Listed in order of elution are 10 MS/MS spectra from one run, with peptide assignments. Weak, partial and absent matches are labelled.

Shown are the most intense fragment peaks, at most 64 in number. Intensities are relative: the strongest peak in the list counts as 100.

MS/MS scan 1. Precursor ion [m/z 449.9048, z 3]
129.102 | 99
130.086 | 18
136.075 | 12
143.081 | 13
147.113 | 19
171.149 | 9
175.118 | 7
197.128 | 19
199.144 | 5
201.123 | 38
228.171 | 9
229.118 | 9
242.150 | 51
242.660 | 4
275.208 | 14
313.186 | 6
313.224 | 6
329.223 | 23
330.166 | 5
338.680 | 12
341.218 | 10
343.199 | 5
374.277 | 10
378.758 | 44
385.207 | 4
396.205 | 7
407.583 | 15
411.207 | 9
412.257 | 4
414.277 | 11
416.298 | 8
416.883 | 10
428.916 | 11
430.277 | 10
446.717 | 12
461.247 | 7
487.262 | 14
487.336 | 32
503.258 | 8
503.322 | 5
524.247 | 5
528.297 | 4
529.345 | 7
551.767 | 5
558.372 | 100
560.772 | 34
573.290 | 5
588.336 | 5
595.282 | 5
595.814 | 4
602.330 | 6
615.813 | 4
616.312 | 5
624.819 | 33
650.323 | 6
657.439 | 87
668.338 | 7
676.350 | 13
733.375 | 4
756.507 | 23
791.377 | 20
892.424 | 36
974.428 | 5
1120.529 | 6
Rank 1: no reliable match

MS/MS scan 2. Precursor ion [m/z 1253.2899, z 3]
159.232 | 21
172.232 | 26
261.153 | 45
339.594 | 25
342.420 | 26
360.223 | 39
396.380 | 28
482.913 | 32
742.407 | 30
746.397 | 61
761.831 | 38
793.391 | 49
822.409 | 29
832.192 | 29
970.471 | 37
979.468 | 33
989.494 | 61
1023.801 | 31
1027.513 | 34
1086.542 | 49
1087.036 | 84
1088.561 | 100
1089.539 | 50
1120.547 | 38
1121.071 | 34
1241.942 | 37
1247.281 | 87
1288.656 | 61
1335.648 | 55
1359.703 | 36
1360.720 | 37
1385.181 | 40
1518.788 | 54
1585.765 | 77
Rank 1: KALGTGVDKDGNINSDPVGTNADGTATVVQDGSIEVGGK via the M+1 peak, probability 0.90
Mods: none | Calculated monoisotopic mass: 3755.8450 Da | Matched intensity: 61% | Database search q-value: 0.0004
Annotation: 261.153 = y3, 360.223 = y4, 742.407 = b8, 746.397 = y8, 793.391 = b16(2+), 970.471 = b20(2+), 979.468 = y21-18(2+), 989.494 = y10, 1027.513 = b21(2+), 1086.542 = y23(2+), 1087.036 = y23(2+) iso1, 1088.561 = y11, 1120.547 = b23(2+), 1247.281 = p-17(3+), 1288.656 = y13, 1359.703 = y14, 1585.765 = b16

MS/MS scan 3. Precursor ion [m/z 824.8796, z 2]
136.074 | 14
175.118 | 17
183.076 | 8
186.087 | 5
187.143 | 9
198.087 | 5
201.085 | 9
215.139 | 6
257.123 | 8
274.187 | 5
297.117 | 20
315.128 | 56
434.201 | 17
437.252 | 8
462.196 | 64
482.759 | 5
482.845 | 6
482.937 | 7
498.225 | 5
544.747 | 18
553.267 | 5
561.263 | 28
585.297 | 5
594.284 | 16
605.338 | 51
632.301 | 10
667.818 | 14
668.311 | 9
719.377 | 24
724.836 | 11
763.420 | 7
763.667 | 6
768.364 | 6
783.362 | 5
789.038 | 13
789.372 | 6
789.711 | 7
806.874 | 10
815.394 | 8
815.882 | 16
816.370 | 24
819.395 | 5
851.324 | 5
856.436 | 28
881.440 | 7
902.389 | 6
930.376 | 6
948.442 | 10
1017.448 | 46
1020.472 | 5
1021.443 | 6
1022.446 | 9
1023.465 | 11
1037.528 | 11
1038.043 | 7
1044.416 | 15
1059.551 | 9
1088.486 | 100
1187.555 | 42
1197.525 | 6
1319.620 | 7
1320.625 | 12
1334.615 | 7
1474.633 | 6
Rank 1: [+27.9949]-TANFVAC[+58.0055]HNPAYVR, probability 0.40
Annotation: 136.074 = immonium Y, 175.118 = y1, 183.076 = b2-18, 186.087 = int. AN, 201.085 = b2, 274.187 = y2, 297.117 = b3-18, 315.128 = b3, 434.201 = a4, 437.252 = y3, 462.196 = b4, 544.747 = y9(2+), 561.263 = b5, 594.284 = y10(2+), 605.338 = y5, 632.301 = b6, 667.818 = y11(2+), 719.377 = y6, 724.836 = y12(2+), 816.370 = p-17(2+), 856.436 = y7, 930.376 = b8, 1017.448 = y8, 1044.416 = b9, 1088.486 = y9, 1187.555 = y10, 1334.615 = y11, 1474.633 = b13

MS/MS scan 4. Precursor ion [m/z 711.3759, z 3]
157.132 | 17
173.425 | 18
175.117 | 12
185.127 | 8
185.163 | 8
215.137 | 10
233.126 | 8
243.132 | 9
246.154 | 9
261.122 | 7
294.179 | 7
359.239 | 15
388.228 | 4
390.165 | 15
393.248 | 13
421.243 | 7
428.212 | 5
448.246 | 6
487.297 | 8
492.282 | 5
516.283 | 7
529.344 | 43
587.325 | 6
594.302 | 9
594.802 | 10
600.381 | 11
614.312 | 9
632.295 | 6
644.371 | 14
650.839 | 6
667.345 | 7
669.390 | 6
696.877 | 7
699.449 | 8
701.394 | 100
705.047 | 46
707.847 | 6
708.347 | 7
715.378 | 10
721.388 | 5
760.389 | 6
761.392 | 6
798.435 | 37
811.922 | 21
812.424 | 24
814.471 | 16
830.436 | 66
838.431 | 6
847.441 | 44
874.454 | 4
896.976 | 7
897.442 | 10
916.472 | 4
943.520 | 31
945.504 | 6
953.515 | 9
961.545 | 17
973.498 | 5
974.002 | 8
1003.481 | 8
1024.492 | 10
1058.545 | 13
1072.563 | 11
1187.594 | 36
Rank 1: ALNEKLEPYELEGDGLLAR via the M+2 peak, probability 0.99
Mods: none | Calculated monoisotopic mass: 2129.1004 Da | Matched intensity: 60% | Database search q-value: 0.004
Annotation: 157.132 = a2, 175.117 = y1, 185.127 = b2, 215.137 = int. LE-28, 233.126 = int. PY-28, 243.132 = int. LE, 246.154 = y2, 261.122 = int. PY, 359.239 = y3, 390.165 = int. EPY, 428.212 = b4, 448.246 = b8(2+), 529.344 = y5, 594.302 = b10(2+), 594.802 = b10(2+) iso1, 632.295 = int. PYELE, 644.371 = y6, 650.839 = b11(2+), 669.390 = b6, 701.394 = y7, 798.435 = b7, 812.424 = y8-18, 830.436 = y8, 916.472 = y16(2+), 943.520 = y9, 973.498 = y17(2+), 974.002 = y17(2+) iso1, 1058.545 = b9, 1072.563 = y10, 1187.594 = b10

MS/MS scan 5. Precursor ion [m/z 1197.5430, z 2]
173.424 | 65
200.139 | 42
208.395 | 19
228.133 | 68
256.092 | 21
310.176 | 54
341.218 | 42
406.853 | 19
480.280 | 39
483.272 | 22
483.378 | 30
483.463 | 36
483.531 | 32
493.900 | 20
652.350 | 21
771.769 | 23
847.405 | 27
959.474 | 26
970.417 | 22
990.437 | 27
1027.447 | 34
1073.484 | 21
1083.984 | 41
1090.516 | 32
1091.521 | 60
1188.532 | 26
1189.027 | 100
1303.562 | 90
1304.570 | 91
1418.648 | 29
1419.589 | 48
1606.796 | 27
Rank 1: NLINDNYKDPTDC[+58.0055]WYGIYK via the M+1 peak, probability 0.90
Annotation: 200.139 = a2, 228.133 = b2, 310.176 = y2, 341.218 = b3, 480.280 = y4, 990.437 = y7, 1073.484 = b9-17, 1090.516 = b9, 1091.521 = b9 iso1, 1188.532 = p-17(2+), 1189.027 = p-17(2+) iso1, 1303.562 = y10, 1304.570 = y10 iso1

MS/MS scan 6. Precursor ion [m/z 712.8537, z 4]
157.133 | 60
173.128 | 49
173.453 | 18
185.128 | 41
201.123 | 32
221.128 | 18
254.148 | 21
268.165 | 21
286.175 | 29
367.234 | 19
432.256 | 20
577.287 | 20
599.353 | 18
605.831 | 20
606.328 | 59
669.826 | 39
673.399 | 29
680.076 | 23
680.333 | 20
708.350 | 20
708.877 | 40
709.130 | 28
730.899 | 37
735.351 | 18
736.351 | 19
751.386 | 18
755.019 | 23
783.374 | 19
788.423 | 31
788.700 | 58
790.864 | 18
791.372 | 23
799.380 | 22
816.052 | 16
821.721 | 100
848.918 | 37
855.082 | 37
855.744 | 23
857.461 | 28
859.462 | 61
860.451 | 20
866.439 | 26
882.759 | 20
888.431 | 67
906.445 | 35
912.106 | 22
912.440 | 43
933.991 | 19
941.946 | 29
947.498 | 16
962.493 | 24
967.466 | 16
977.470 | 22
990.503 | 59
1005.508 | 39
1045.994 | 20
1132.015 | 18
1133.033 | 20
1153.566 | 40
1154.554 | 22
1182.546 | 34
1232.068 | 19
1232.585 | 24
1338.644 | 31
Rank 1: IATVVTGDHAWVQMGQYMADQLKER via the M+1 peak, probability 0.99
Mods: none | Calculated monoisotopic mass: 2846.3844 Da | Matched intensity: 62% | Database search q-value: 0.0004
Annotation: 157.133 = a2, 173.128 = int. TV-28, 185.128 = b2, 201.123 = int. TV, 268.165 = b3-18, 286.175 = b3, 367.234 = b4-18, 432.256 = y3, 577.287 = y9(2+), 669.826 = y11(2+), 673.399 = y5, 708.350 = p-17(4+), 735.351 = y12(2+), 755.019 = y19(3+), 788.423 = y6, 788.700 = y20(3+), 790.864 = y13-17(2+), 791.372 = y13-17(2+) iso1, 799.380 = y13(2+), 821.721 = y21(3+), 848.918 = y14(2+), 859.462 = y7, 888.431 = y23(3+), 912.106 = y24(3+), 912.440 = y24(3+) iso1, 941.946 = y15(2+), 947.498 = b10-18, 977.470 = y16(2+), 990.503 = y8, 1045.994 = y17(2+), 1132.015 = y19(2+), 1153.566 = y9, 1182.546 = y20(2+), 1232.068 = y21(2+), 1338.644 = y11

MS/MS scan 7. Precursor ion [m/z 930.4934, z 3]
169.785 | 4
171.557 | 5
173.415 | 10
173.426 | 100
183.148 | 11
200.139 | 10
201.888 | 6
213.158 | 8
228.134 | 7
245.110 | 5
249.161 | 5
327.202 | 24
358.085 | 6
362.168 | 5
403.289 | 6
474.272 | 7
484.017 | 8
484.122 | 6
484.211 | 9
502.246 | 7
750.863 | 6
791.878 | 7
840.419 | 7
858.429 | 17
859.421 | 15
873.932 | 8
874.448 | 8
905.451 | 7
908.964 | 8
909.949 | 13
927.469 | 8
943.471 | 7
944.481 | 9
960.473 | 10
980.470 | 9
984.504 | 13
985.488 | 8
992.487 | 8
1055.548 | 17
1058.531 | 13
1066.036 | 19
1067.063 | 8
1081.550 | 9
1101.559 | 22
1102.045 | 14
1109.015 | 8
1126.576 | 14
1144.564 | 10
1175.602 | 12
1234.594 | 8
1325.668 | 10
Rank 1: VLNLFAYTGGATLAAAQAGAAVTHVDASK via the M+1 peak, probability 0.90
Mods: none | Calculated monoisotopic mass: 2787.4555 Da | Matched intensity: 24% | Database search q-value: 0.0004
Annotation: 213.158 = b2, 327.202 = b3, 502.246 = y5-17, 927.469 = y9, 984.504 = y22(2+), 1055.548 = y11, 1066.036 = y23(2+), 1101.559 = y24(2+), 1126.576 = y12, 1325.668 = y14

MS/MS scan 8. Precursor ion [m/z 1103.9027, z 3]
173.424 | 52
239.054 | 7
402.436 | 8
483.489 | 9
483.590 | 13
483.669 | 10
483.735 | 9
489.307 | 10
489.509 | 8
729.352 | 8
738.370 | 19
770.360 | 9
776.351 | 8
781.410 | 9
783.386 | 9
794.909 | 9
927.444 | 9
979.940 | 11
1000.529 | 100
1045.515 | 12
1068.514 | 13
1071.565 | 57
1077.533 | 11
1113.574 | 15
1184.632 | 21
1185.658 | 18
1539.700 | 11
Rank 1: VGQQTDFDKLTLEIYTNGTLAPDEAVSLAAK via the M+1 peak, probability 0.60
Annotation: 489.307 = y5, 738.370 = b13(2+), 776.351 = b7, 794.909 = b14(2+), 1000.529 = y10, 1071.565 = y11, 1184.632 = y12

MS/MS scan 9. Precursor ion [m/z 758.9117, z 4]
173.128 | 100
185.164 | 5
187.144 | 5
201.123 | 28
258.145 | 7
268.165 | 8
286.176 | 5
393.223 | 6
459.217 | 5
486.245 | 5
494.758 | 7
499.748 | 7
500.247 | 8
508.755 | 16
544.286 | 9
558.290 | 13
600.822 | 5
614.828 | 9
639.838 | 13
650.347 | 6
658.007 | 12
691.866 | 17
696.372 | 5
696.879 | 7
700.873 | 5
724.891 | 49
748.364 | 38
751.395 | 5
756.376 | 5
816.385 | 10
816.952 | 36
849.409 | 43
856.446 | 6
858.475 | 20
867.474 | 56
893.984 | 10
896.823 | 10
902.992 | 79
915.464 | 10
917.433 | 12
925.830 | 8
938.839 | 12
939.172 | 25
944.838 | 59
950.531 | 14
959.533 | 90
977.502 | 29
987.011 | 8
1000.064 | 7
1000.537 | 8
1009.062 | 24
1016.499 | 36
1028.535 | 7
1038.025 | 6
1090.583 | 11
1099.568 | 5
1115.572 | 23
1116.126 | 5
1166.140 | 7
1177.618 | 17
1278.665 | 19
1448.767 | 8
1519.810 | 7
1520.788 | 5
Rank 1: SLGSN[Deamidated]NKTNVVLATLAGLTSLKTPEEFAR, probability 0.50; or SLGSNN[Deamidated]KTNVVLATLAGLTSLKTPEEFAR, probability 0.30; or SLGSNNKTN[Deamidated]VVLATLAGLTSLKTPEEFAR, probability 0.20
The peaks do not settle the modification site.
Annotation (first sequence): 173.128 = a2, 201.123 = b2, 258.145 = b3, 268.165 = int. LAT-18, 286.176 = int. LAT, 393.223 = y3, 459.217 = b9(2+), 499.748 = b10-18(2+), 500.247 = b10-18(2+) iso1, 508.755 = b10(2+), 558.290 = b11(2+), 614.828 = b12(2+), 639.838 = y11(2+), 650.347 = b13(2+), 691.866 = b14-18(2+), 696.372 = y12(2+), 696.879 = y12(2+) iso1, 700.873 = b14(2+), 724.891 = y13(2+), 748.364 = y6, 751.395 = y14-18(2+), 816.952 = y15(2+), 849.409 = y7, 858.475 = y24(3+), 867.474 = y16(2+), 893.984 = y17-18(2+), 896.823 = y25(3+), 902.992 = y17(2+), 917.433 = b9, 925.830 = y26(3+), 944.838 = y27(3+), 950.531 = y18-18(2+), 959.533 = y18(2+), 977.502 = y8, 1000.064 = y19-18(2+), 1009.062 = y19(2+), 1016.499 = b10, 1090.583 = y9, 1115.572 = b11, 1166.140 = y22(2+), 1177.618 = y10, 1278.665 = y11, 1448.767 = y13, 1519.810 = y14

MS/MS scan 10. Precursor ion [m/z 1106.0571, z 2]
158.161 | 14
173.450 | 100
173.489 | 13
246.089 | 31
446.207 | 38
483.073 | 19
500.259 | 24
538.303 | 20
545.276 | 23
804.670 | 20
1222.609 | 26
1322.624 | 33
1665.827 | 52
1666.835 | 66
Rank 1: SLMNVPFVTGDDELDALFVK via the M+1 peak, probability 0.60
Annotation: 446.207 = b4, 545.276 = b5, 1322.624 = y12, 1665.827 = y15, 1666.835 = y15 iso1

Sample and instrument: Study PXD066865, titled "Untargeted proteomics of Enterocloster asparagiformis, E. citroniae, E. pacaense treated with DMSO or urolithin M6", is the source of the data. The sample: material: cell lysate; treatment: vehicle (DMSO); time: 4 h. Proteolysis: trypsin. Spectra from Orbitrap Fusion.